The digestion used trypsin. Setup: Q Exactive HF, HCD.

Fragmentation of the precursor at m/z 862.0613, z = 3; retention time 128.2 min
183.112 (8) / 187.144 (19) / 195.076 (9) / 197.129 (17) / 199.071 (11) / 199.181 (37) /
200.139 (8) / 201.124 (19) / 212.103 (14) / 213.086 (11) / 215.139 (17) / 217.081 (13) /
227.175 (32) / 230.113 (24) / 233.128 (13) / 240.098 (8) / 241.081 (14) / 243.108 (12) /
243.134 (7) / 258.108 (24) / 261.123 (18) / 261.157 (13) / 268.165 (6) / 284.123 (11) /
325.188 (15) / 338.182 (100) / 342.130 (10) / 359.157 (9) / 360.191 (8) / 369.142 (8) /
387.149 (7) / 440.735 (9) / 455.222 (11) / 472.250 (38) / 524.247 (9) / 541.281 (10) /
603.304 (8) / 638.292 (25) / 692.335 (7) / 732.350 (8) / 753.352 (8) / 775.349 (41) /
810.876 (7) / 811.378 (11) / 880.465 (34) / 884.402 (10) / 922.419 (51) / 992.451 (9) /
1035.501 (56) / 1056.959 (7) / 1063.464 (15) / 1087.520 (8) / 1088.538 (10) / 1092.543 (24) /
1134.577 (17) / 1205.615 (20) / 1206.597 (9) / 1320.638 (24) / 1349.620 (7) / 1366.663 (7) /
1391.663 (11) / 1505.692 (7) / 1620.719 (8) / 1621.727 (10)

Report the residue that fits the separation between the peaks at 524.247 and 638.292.
The separation is 114.045, consistent with asparagine (N) at residue mass 114.043.

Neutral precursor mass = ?
Subtract 1.00728 from the m/z and multiply the result by 3: 2583.162 Da.

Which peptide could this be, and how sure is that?
ITQEESEFDNADAVLFHNADYR
Est. probability: 99%

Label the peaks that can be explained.
y(2) at 338.182 | y(4) at 524.247 | y(5) at 638.292 | y(6) at 775.349 | y(7) at 922.419 | y(8) at 1035.501 | y(9) at 1134.577 | y(10) at 1205.615 | y(10)^2 at 603.304 | y(11) at 1320.638 | y(12) at 1391.663 | y(13) at 1505.692 | y(13)^2 at 753.352 | y(14) at 1620.719 | y(14)^2 at 810.876 | y(15)^2 at 884.402 | y(17)^2 at 992.451 | y(18)^2 at 1056.959 | b(2) at 215.139 | b(2)-H2O at 197.129 | b(3)-H2O at 325.188 | b(4)-NH3 at 455.222 | a(2) at 187.144 | int(ES-H2O) at 199.071 | int(TQ-H2O) at 212.103 | int(ES) at 217.081 | int(TQ) at 230.113 | int(QE-H2O) at 240.098 | int(QE) at 258.108 | int(TQE) at 359.157 | int(QEE-H2O) at 369.142 | int(QEE) at 387.149 | y(14)^2 13C at 811.378 | y(14) 13C at 1621.727

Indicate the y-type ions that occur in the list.
y2, y4, y5, y6, y7, y8, y9, y10, y11, y12, y13, y14, y15, y17 and y18.

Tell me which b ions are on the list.
b2.